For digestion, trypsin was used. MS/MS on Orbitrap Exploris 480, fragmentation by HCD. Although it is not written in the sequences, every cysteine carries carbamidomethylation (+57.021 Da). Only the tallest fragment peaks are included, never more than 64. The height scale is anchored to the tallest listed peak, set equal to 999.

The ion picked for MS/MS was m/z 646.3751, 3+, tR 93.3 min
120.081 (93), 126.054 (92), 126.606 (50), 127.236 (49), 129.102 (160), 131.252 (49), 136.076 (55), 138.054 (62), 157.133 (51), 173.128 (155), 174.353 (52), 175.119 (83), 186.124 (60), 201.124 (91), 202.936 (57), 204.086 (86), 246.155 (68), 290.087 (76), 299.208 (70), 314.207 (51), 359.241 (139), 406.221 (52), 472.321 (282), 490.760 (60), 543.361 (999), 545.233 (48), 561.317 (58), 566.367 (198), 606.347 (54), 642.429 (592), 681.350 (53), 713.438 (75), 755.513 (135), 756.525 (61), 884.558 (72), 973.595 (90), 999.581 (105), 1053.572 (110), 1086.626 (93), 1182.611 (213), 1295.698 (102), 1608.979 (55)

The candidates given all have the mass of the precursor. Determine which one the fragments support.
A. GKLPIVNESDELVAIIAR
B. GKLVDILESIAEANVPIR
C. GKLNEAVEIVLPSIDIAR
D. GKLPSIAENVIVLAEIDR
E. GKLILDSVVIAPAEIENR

Answer A: GKLPIVNESDELVAIIAR.

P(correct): 98%
Assigned peaks: 175.119 (y1); 246.155 (y2); 359.241 (y3); 472.321 (y4); 543.361 (y5); 642.429 (y6); 755.513 (y7); 884.558 (y8); 999.581 (y9); 1086.626 (y10); 186.124 (b2); 299.208 (b3); 1053.572 (b10); 1182.611 (b11); 1295.698 (b12)